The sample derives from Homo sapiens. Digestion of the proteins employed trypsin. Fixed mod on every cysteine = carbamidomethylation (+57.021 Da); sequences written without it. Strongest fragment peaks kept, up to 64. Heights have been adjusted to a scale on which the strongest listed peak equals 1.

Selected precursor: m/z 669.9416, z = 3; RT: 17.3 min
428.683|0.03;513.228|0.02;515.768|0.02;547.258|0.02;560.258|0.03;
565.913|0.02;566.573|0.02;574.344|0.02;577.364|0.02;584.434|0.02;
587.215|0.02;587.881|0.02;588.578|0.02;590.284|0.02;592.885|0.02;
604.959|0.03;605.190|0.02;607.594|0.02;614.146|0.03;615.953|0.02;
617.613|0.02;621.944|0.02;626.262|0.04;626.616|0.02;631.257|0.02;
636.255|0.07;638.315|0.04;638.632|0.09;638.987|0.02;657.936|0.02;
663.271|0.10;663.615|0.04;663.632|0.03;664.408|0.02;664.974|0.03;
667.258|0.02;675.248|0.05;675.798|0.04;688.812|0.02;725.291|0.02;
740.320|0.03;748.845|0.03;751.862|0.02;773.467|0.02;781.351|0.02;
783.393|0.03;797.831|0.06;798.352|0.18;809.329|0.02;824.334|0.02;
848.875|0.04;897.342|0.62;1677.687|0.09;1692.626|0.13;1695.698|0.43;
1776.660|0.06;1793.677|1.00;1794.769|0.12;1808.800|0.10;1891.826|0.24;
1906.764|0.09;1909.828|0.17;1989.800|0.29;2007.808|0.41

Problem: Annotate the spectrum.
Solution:
- y4+, 574.344
- y6++, 428.683
- y10++, 675.248
- y13+, 1692.626
- y14+, 1793.677
- y14++, 897.342
- y15+, 1906.764
- y15+++, 636.255
- b5+, 560.258
- y10-H3PO4++, 626.262
- y11-H3PO4++, 675.798
- y12-H3PO4++, 740.320
- y13-H3PO4++, 797.831
- y14-H3PO4+, 1695.698
- y14-NH3+, 1776.660
- y15-H3PO4+, 1808.800
- precursor+, 2007.808

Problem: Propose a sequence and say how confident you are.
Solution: {"TLTDEVNS[Phospho]PDS[Phospho]DRRDK": 0.99}